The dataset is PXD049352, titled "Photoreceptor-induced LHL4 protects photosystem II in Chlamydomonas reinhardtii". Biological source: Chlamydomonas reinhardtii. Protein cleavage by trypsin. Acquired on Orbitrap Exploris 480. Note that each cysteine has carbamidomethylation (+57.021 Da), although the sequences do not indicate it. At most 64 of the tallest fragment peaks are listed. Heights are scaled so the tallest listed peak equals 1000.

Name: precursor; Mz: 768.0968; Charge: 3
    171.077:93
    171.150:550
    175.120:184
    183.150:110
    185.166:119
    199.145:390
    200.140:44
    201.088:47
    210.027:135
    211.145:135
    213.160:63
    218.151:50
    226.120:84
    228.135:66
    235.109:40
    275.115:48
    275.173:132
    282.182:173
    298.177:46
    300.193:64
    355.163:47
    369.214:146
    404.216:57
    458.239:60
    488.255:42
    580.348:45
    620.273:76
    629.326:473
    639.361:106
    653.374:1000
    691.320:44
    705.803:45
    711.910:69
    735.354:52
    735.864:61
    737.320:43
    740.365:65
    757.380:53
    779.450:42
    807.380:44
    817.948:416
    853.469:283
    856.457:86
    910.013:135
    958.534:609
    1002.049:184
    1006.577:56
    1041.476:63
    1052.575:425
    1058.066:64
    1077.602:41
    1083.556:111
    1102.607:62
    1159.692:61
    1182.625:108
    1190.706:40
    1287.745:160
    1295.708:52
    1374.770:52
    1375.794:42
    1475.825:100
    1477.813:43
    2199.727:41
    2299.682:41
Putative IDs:
  VVTSPLAPDRPLTVVQPQEGAK | 0.99
Elemental formula: C102H172N28O32; Calculated monoisotopic mass: 2301.2692 Da; Precursor error: -0.3 ppm; Explained intensity: 58%; Bond coverage: 13 of 21; Taxon: Chlamydomonas reinhardtii; Order not fixed by the main ion series: P8-D9, R10-V14, P17-Q18, A21-K22
Peaks accounted for:
mz,ion
171.15,a2
183.15,internal PL-28
199.15,b2
200.14,y2-18
211.15,internal PL
218.15,y2
226.12,internal QP
228.14,internal VQ
275.17,y3
282.18,b3-18
298.18,internal SPL
300.19,b3
355.16,internal PQE
369.21,b4-18
404.22,y4
629.33,y6
711.91,y13^2+
740.37,y7-17
757.38,y7
817.95,y15^2+
853.47,y16^2+
856.46,y8
910.01,y17^2+
958.53,y18^2+
1002.05,y19^2+
1052.58,y20^2+